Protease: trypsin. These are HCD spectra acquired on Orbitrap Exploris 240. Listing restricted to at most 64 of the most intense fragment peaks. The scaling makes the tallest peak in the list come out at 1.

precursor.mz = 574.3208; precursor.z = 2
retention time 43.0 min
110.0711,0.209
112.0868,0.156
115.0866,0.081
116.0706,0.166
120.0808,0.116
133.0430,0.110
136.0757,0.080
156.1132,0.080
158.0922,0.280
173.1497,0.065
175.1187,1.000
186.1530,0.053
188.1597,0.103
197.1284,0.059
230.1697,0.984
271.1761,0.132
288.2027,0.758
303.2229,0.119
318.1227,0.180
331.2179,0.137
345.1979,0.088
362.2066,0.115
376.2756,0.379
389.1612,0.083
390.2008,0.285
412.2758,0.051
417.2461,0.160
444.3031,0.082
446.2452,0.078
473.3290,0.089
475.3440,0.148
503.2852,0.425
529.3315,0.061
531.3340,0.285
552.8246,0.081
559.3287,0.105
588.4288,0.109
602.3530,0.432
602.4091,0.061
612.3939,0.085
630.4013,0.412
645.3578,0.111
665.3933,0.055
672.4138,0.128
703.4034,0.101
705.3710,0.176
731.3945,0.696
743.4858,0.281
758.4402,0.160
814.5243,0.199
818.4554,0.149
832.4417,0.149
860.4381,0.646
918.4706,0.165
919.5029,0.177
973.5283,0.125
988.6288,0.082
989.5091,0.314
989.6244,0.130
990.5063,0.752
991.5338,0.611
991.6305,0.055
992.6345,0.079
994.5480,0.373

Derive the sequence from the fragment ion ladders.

Converting the precursor at m/z 574.3208 (2+) to neutral mass gives 1146.627 Da.

y ladder from the C-terminus, baseline water + proton = 19.018:
y1 175.1187: +156.1009 = R
y2 288.2027: +113.0840 = L/I
y3 417.2461: +129.0434 = E
y5 645.3578: +228.1117 = a mass that would fit D + L/I, or E + V, or M + P
y6 758.4402: +113.0824 = L/I
Whole peptide (MH+) minus the last y ion: 389.19 = C(+57.02) with the terminal +229.16

The b ladder begins at 1.007 (a proton) and is read from the N-terminus:
b1 390.2008: +389.1935 = C(+57.02) with the terminal +229.16
b2 503.2852: +113.0844 = L/I
b3 602.3530: +99.0678 = V
b4 731.3945: +129.0415 = E
b5 860.4381: +129.0436 = E
b6 973.5283: +113.0902 = L/I
Subtracting water and the last b ion from MH+: 156.10 = R

Peptide: (+229.16)-C(+57.02)LVEELR | calculated mass: 1146.627 Da. Telling L from I takes more than these masses.

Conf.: confident
Labelled peaks:
112.0868	R-NH3 immonium
133.0430	C(cam) immonium
158.0922	y1-NH3
175.1187	y1
230.1697	whole tag
271.1761	y2-NH3
288.2027	y2
362.2066	a1
390.2008	b1
417.2461	y3
503.2852	b2
602.3530	b3
645.3578	y5
703.4034	a4
731.3945	b4
758.4402	y6
832.4417	a5
860.4381	b5
973.5283	b6